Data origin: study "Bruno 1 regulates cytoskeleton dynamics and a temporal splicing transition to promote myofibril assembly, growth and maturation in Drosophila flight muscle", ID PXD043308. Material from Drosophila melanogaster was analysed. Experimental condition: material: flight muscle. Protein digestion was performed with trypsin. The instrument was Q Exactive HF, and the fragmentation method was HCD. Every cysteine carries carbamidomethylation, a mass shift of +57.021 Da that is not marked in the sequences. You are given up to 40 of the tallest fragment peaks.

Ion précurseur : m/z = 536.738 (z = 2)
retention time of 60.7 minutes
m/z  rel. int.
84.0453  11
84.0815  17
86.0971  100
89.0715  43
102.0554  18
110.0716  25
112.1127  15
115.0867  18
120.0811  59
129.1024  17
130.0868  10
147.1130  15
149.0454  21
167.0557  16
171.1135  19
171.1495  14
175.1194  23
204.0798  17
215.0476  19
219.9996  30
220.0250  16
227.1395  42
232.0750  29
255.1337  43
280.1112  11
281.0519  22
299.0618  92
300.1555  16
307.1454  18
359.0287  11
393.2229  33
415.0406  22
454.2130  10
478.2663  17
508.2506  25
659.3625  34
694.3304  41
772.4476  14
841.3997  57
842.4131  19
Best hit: ACFWDFAR [99%]
PTMs: only the fixed ones
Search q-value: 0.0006
Neutral mass: 1071.461 Da
Residues the ladder does not order: A1-C2, F6-A7
Explained peaks: [(175.1194, "y1"), (393.2229, "y3"), (508.2506, "y4"), (694.3304, "y5"), (841.3997, "y6"), (232.0750, "b2"), (204.0798, "a2"), (120.0811, "Imm-F")]